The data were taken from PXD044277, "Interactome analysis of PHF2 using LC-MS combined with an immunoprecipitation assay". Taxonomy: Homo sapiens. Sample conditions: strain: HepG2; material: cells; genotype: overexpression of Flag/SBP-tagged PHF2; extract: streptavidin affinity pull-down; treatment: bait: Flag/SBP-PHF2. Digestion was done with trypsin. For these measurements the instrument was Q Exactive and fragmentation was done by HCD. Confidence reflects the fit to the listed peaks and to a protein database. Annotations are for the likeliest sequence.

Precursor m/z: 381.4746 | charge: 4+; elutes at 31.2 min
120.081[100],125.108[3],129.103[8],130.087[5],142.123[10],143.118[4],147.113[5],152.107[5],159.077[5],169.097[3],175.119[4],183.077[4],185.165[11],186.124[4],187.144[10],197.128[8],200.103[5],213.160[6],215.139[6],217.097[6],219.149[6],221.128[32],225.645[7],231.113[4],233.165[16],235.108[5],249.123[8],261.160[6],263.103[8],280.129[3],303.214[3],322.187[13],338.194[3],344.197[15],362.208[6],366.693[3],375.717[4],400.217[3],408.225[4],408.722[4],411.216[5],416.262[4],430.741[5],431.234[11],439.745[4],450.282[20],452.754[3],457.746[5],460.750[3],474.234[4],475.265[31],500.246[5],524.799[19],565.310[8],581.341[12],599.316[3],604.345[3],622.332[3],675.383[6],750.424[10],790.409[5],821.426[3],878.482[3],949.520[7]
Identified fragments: 120.081 is imm(F) | 221.128 is int. TF-CO | 475.265 is y7++ | 450.282 is y3 | 524.799 is y8++ | 233.165 is int. FL-CO | 344.197 is b3-H2O | 581.341 is y9++ | 185.165 is int. LV-CO | 431.234 is y6-NH3++ | 187.144 is a2 | 750.424 is y5 | 129.103 is y1-H2O | 197.128 is b2-H2O | 565.310 is y4 | 249.123 is int. TF | 263.103 is int. DF | 225.645 is y3++ | 949.520 is y7 | 362.208 is b3 | 215.139 is b2 | 261.160 is int. FL | 213.160 is int. LV | 235.108 is int. DF-CO | 500.246 is int. AQK(cam)D | 200.103 is int. AQ | 130.087 is y1-NH3 | 430.741 is y6-H2O++ | 147.113 is y1 | 231.113 is int. TF-H2O | 375.717 is y5++ | 439.745 is y6++ | 878.482 is y6 | 303.214 is y2
Rank 1: LTFLVAQK(cam)DFRK (55%); alternatively LTFLVAQKD(cam)FRK (15%); alternatively another sequence or form (30%)
Positional isomers that this scan does not fully resolve.
Measured neutral mass: 1521.869 Da